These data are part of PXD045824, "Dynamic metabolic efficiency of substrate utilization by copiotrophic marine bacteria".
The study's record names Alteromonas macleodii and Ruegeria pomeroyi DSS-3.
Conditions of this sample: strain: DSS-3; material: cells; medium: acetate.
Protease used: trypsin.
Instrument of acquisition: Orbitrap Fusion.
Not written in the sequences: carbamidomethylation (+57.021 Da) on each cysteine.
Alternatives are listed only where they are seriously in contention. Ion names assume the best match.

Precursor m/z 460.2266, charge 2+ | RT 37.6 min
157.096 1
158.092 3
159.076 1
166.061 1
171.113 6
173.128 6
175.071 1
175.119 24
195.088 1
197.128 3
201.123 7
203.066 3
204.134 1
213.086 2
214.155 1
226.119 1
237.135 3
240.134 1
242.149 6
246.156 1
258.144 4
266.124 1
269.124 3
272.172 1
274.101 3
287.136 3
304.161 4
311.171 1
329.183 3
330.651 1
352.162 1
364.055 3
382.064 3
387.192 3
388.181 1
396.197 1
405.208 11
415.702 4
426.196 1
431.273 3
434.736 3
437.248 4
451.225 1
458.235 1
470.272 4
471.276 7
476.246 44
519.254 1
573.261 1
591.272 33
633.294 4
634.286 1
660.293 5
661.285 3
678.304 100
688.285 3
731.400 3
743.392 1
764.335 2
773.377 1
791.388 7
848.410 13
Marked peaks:
mz,ion
175.12,y1 +R
304.16,y2 +E
405.21,y3 +T
476.25,y4 +A
591.27,y5 +D
678.30,y6 +S
791.39,y7 +L
396.20,y7(2+)
848.41,y8 +G
242.15,b3 +AGL
329.18,b4 +S
158.09,y1-17
287.14,y2-17
388.18,y3-17
458.24,y4-18
573.26,y5-18
660.29,y6-18
330.65,y6-18(2+)
773.38,y7-18
415.70,y8-18(2+)
311.17,b4-18
426.20,b5-18
214.16,a3
451.23,p-18(2+)
171.11,int GL
173.13,int LS-28
175.07,int SD-28
201.12,int LS
203.07,int SD
240.13,int GLS-18
258.14,int GLS
274.10,int SDA
Peptide: AGLSDATER
Conf.: 99%
Competing matches: none
PTMs: none; Molecular formula: C36H62N12O16; Explained intensity: 81%; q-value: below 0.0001; Protein match: Protein EcsC (SPO3054, Q5LNZ8); Protein positions: 54-62; Neutral mass: 918.439 Da